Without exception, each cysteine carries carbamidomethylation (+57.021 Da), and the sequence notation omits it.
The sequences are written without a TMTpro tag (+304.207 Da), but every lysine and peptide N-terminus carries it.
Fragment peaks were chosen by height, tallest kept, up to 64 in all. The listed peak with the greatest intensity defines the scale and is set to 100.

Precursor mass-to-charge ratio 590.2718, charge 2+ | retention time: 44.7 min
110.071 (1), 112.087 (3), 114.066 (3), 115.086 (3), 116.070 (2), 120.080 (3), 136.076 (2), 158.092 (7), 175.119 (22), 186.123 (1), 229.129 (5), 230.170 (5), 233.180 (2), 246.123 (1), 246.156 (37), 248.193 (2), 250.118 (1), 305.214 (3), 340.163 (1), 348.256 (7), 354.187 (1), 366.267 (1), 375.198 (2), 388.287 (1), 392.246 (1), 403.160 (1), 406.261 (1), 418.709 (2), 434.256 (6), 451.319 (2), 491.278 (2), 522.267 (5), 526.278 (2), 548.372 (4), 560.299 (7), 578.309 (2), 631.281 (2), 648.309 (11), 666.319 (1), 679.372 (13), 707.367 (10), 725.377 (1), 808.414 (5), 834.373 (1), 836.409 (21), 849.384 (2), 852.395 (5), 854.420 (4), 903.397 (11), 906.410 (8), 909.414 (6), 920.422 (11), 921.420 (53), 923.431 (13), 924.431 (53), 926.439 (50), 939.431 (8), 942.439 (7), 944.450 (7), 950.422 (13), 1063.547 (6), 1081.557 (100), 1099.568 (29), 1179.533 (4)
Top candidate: EGS[Phospho]FEAR (0.99)
Modified residues: phosphorylation on S3; Molecular formula: C41[13C]7H76N11[15N]2O19P; Theoretical neutral mass: 1178.5294 Da; Bond coverage: 6 of 6; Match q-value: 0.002; From protein: 1-phosphatidylinositol 4,5-bisphosphate phosphodiesterase gamma-1 (Plcg1, P10686); Location: 1246-1252; Taxon: Rattus norvegicus; Precursor neutral mass: 1178.529 Da
Annotated peaks:
110.071 1 unknown
112.087 3 immonium R-NH3
114.066 3 unknown
115.086 3 unknown
116.070 2 unknown
120.080 3 immonium F
136.076 2 unknown
158.092 7 y1-NH3
175.119 22 y1
186.123 1 unknown
229.129 5 y2-NH3
230.170 5 unknown
233.180 2 unknown
246.123 1 unknown
246.156 37 y2
248.193 2 unknown
250.118 1 unknown
305.214 3 whole tag
340.163 1 unknown
348.256 7 unknown
354.187 1 unknown
366.267 1 unknown
375.198 2 y3
388.287 1 unknown
392.246 1 unknown
403.160 1 unknown
406.261 1 a1
418.709 2 unknown
434.256 6 b1
451.319 2 unknown
491.278 2 b2
522.267 5 y4
526.278 2 unknown
548.372 4 unknown
560.299 7 b3-H3PO4
578.309 2 unknown
631.281 2 unknown
648.309 11 y6-H3PO4
666.319 1 unknown
679.372 13 unknown
707.367 10 b4-H3PO4
725.377 1 unknown
808.414 5 unknown
834.373 1 unknown
836.409 21 b5-H3PO4
849.384 2 unknown
852.395 5 unknown
854.420 4 unknown
903.397 11 unknown
906.410 8 unknown
909.414 6 unknown
920.422 11 unknown
921.420 53 unknown
923.431 13 unknown
924.431 53 unknown
926.439 50 unknown
939.431 8 unknown
942.439 7 unknown
944.450 7 unknown
950.422 13 unknown
1063.547 6 unknown
1081.557 100 unknown
1099.568 29 unknown
1179.533 4 parent

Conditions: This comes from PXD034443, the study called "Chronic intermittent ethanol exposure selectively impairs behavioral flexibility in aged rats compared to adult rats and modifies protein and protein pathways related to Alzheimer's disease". Biological source: Rattus norvegicus. Recorded for this sample: material: hippocampus; time: aged (70 weeks old at start); extract: phosphopeptide enrichment; tmt mix: ethanol gavage and water gavage rats; fraction: 11. The proteins were cleaved with trypsin. Mass spectrometer: Q Exactive HF.